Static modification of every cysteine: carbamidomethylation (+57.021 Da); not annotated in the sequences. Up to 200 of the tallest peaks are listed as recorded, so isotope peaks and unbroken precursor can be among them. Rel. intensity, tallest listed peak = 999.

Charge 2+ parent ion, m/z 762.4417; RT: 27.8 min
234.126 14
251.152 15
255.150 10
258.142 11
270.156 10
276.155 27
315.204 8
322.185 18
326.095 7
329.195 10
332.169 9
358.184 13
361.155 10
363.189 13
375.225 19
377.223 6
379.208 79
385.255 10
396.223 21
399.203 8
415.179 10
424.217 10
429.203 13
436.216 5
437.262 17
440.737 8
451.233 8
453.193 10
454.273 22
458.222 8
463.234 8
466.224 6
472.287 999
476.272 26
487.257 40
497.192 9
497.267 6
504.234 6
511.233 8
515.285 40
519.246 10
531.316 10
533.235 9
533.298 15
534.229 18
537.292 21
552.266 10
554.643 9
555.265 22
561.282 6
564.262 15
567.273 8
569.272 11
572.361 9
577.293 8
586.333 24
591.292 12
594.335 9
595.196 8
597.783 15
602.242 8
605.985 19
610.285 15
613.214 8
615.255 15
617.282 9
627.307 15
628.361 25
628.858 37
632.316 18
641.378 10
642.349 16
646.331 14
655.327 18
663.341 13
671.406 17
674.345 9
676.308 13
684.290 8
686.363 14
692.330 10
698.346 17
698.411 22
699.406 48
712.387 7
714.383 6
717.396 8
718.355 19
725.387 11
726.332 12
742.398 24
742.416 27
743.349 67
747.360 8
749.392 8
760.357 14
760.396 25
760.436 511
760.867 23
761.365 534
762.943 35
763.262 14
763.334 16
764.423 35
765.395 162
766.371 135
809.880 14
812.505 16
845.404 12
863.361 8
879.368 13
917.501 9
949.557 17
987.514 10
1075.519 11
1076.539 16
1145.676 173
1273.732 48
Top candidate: LHQPVHLLVGTPGR [firm, 99%]
Modified residues: none
Calculated monoisotopic mass: 1522.8732 Da
Precursor error: -2.9 ppm
Share of listed intensity explained: 13%
Backbone bonds with an ion: 8 of 13
Protein match: DEAD-box ATP-dependent RNA helicase 12 (RH12, Q9M2E0)
Protein's organism: Arabidopsis thaliana
Precursor neutral mass: 1522.869 Da
Order taken from the database: L1-H2, P4-V5, G10-T11, P12-R14
Fragment annotation: 1145.676 is y11, 379.208 is b3, 1273.732 is y12, 699.406 is y7, 487.257 is y5, 628.858 is y12-NH3++, 628.361 is y12-H2O++, 586.333 is y6, 949.557 is y9, 812.505 is y8, 251.152 is b2, 329.195 is y3, 712.387 is b6

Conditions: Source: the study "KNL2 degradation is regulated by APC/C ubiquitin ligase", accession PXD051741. The biological source of the sample is Arabidopsis thaliana. Experimental condition: extract: IgG bead affinity purification, in-gel tryptic digest. Protease: trypsin. Instrument of acquisition: maXis.